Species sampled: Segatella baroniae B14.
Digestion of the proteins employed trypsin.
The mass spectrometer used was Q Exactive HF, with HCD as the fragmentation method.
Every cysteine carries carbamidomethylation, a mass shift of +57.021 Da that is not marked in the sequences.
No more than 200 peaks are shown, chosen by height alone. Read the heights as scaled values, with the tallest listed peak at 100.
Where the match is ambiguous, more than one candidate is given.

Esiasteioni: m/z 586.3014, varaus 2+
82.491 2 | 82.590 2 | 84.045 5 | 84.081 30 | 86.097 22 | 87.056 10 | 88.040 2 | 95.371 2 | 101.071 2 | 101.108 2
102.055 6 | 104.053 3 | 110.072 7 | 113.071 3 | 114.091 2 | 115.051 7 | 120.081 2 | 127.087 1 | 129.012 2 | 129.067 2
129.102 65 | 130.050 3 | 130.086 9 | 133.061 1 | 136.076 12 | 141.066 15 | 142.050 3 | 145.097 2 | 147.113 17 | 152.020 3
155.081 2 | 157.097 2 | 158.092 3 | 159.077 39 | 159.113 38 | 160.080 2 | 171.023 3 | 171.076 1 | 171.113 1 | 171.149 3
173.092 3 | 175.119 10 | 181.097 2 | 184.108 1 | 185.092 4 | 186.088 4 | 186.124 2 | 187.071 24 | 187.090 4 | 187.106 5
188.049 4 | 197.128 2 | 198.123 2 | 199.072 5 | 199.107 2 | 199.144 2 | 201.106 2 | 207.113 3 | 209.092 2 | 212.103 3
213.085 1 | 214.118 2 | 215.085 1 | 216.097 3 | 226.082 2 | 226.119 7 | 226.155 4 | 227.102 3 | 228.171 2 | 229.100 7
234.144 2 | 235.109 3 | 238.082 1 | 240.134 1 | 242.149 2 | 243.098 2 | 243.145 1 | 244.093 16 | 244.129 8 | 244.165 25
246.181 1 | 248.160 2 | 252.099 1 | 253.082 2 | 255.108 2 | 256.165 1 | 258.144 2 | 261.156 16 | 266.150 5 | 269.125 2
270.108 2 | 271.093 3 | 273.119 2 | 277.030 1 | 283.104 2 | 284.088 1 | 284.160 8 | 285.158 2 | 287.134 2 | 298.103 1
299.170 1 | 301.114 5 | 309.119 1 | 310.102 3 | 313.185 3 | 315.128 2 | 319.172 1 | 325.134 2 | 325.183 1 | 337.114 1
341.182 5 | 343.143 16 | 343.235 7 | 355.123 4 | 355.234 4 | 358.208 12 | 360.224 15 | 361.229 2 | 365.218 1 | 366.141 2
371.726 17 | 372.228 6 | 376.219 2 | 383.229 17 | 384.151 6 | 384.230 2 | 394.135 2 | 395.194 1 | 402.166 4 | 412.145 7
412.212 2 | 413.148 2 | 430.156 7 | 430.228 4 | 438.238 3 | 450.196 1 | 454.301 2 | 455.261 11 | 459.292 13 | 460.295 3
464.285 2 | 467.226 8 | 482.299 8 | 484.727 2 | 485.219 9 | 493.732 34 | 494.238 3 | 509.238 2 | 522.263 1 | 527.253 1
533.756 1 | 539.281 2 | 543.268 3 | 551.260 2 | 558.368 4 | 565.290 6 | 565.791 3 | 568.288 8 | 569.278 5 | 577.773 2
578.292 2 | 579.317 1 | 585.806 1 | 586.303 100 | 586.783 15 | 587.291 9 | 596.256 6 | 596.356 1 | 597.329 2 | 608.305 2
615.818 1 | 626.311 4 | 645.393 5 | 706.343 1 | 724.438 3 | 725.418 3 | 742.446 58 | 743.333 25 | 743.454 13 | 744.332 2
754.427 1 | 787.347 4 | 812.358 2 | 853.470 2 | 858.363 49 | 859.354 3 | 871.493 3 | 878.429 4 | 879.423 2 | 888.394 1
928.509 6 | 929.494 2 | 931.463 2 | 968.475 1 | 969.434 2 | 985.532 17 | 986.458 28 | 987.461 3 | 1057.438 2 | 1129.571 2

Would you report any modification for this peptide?
Yes. Present: deamidation on N1.

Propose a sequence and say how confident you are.
- N(+0.98)AGGEPSVVVNK (very high)

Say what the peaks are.
* 586.303 = p^2
* 129.102 = y1-H2O
* 742.446 = y7
* 159.077 = a2
* 84.081 = K-NH3 immonium
* 187.071 = b2
* 147.113 = y1
* 985.532 = y10
* 383.229 = int. PSVV
* 371.726 = y7^2
* 244.093 = b3
* 261.156 = y2
* 360.224 = y3
* 743.454 = y7 isotope
* 459.292 = y4
* 87.056 = N immonium
* 130.086 = y1-NH3
* 284.160 = int. PSV
* 244.129 = y2-NH3
* 482.299 = int. PSVVV
* 430.156 = b5
* 412.145 = b5-H2O
* 372.228 = y7^2 isotope
* 102.055 = E immonium
* 928.509 = y9
* 645.393 = y6
* 301.114 = b4
* 84.045 = E-H2O immonium
* 266.150 = int. PSV-H2O
* 186.088 = int. AGG
* 313.185 = int. VVN
* 871.493 = y8
* 725.418 = y7-NH3
* 724.438 = y7-H2O
* 460.295 = y4 isotope
* 216.097 = a3
* 88.040 = a1
* 273.119 = a4
* 361.229 = y3 isotope
* 853.470 = y8-H2O
* 226.082 = b3-H2O
* 101.108 = K immonium
* 283.104 = b4-H2O
* 384.230 = int. PSVV isotope
* 315.128 = int. AGGE
* 413.148 = b5-H2O isotope
* 160.080 = a2 isotope
* 243.145 = y2-H2O
* 284.088 = b4-NH3

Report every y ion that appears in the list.
y1, y2, y3, y4, y6, y7, y8, y9 and y10.

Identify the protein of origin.
Chaperonin GroEL (groL, D8DZI6), residues 457 to 468.